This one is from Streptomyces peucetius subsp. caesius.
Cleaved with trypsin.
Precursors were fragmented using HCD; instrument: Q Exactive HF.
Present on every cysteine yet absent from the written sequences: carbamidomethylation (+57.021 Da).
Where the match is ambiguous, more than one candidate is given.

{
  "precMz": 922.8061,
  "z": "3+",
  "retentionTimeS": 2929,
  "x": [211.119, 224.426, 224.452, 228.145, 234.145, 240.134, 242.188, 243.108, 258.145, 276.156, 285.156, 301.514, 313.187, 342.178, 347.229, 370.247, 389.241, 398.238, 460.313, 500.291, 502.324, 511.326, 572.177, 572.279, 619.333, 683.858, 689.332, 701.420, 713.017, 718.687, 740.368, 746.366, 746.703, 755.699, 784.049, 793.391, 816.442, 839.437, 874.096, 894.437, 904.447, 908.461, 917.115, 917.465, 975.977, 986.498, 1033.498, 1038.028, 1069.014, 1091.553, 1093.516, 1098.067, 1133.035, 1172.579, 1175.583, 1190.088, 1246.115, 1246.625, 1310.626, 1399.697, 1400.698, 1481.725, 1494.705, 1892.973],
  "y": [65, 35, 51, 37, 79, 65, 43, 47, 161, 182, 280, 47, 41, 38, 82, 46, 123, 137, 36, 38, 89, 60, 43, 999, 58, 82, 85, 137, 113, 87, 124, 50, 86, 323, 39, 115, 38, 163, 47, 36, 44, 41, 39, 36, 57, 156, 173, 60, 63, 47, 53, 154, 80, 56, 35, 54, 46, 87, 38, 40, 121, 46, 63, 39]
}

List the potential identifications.
ARATGDPAVFWLDEGRAHDAQLIEK, probability 0.99

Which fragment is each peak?
b2-NH3 211.12 | b2 228.15 | y2-H2O 258.15 | y2 276.16 | AQL internal 313.19 | y3 389.24 | y4 502.32 | b6 572.28 | y11(2+) 619.33 | y12(2+) 683.86 | y6 701.42 | b8 740.37 | y7 816.44 | b9 839.44 | precursor-NH3(3+) 917.12 | b18(2+) 975.98 | b10 986.50 | b19(2+) 1033.50 | b20(2+) 1069.01 | y19(2+) 1098.07 | b21(2+) 1133.04 | b11 1172.58 | y21-NH3(2+) 1175.58 | b23(2+) 1246.12 | b23(2+) iso1 1246.63 | b13 1400.70 | y13 1481.73

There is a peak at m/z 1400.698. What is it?
m/z: 1400.698 | Ion: b13 | Description: the first 13 residues (ARATGDPAVFWLD), charge 1+